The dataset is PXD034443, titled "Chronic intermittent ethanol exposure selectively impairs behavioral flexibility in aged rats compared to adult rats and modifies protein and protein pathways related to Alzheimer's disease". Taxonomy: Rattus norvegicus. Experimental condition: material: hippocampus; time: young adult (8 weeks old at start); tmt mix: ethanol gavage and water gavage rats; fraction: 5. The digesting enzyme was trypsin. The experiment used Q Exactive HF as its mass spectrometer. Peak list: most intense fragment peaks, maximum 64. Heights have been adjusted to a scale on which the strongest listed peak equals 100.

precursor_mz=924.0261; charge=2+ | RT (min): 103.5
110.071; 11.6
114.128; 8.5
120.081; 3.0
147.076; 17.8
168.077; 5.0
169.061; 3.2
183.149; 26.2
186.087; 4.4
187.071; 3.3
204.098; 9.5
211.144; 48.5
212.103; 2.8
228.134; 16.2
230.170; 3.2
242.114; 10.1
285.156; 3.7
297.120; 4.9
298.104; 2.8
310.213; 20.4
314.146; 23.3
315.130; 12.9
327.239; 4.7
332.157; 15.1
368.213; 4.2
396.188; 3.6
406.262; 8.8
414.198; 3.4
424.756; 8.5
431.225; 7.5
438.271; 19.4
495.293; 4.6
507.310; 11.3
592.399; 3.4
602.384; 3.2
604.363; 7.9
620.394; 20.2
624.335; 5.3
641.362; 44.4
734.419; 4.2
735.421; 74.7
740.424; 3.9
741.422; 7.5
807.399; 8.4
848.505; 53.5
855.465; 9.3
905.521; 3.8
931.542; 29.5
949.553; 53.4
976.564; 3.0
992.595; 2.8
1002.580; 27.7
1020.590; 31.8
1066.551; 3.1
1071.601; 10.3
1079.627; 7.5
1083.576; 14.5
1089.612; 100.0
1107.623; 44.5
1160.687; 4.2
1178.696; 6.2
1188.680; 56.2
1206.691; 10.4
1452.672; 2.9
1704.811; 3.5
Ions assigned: 147.076: y1, 204.098: y2, 332.157: y3, 431.225: y4, 641.362: y6, 740.424: y7, 406.262: b1, 507.310: b2, 620.394: b3, 735.421: b4, 848.505: b5, 949.553: b6, 1020.590: b7, 1107.623: b8, 1206.691: b9, 186.087: y2-H2O, 187.071: y2-NH3, 314.146: y3-H2O, 315.130: y3-NH3, 414.198: y4-NH3, 624.335: y6-NH3, 602.384: b3-H2O, 931.542: b6-H2O, 1002.580: b7-H2O, 1089.612: b8-H2O, 1188.680: b9-H2O, 592.399: a3, 992.595: a7, 1079.627: a8, 1178.696: a9, 183.149: internal PL-CO, 211.144: internal PL, 228.134: internal VQ, 285.156: internal VQG, 310.213: internal VPL, 438.271: internal PLVQ, 495.293: internal PLVQG
Putative peptide: [TMTpro]-TTIDLTASVPLVQGQ (confident, 99%)
PTMs: a TMTpro tag on the N-terminus | Formula: C75[13C]7H140N18[15N]2O27 | Calculated mass: 1846.0372 Da | Precursor error: +0.2 ppm | Explained intensity: 84% | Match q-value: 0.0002 | Source protein: Pyridoxal phosphate homeostasis protein (Plpbp, A0ABK0LN13) | Protein positions: 283-297 | Organism: Rattus norvegicus | Residues whose order the peaks leave open: P10-L11